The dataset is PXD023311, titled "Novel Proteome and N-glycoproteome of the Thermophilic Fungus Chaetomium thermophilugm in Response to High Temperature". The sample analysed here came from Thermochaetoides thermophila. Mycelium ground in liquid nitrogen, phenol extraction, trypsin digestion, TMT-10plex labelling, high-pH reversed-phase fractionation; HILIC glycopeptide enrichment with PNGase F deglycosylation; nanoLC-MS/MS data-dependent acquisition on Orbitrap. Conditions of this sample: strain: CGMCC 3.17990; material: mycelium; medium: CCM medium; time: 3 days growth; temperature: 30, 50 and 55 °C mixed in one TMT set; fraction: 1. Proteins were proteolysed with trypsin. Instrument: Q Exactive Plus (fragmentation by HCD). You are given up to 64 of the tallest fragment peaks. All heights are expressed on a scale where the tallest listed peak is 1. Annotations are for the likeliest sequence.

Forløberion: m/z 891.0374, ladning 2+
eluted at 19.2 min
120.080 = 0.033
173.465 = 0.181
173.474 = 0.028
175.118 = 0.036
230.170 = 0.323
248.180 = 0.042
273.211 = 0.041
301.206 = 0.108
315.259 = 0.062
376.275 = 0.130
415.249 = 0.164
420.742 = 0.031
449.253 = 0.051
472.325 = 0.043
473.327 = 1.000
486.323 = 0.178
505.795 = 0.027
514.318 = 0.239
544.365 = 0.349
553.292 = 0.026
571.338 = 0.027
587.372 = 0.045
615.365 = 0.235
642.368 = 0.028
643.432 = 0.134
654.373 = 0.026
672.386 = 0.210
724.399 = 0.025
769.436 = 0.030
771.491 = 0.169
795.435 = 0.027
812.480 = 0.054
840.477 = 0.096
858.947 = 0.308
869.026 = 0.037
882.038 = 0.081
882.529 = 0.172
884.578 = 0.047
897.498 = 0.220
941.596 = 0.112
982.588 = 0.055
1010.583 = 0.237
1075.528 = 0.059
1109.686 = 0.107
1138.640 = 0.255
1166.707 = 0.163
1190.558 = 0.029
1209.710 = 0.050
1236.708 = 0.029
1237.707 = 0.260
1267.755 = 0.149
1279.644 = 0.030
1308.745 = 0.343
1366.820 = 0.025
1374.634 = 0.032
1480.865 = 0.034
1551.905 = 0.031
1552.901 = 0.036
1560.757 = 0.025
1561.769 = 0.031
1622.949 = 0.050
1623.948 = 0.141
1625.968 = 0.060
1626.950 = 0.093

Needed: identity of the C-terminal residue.
Lysine, i.e. K.

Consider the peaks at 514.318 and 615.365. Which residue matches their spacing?
A difference of 101.047 is observed; it matches threonine (T), residue mass 101.048.

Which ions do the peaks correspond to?
473.327 y2; 544.365 y3; 1308.745 b12; 230.170 intact tag; 1237.707 b11; 1138.640 b10; 514.318 b3; 1010.583 b9; 615.365 b4; 897.498 b8; 672.386 b5; 486.323 a3; 882.529 parent-17^2; 771.491 y5; 415.249 b2; 1166.707 y10; 1267.755 y11; 643.432 y4; 376.275 y1; 941.596 y7; 301.206 b1; 1109.686 y9; 840.477 b7; 882.038 parent-18^2; 982.588 a9; 812.480 a7; 1209.710 a11; 884.578 y6; 587.372 a4; 273.211 a1; 1480.865 y13; 769.436 b6; 654.373 b5-18; 1366.820 y12

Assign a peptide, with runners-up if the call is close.
(+229.16)-ANVTGPAGIQVAPK(+229.16)
How sure: firm

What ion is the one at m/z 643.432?
mz=643.432; ion=y4; description=the last 4 residues (VAPK), charge 1+

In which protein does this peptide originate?
ARF GTPase activator-like protein (CTHT_0044160, G0S912, Chaetomium thermophilum), residues 200 to 213.

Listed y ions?
y1, y2, y3, y4, y5, y6, y7, y9, y10, y11, y12 and y13.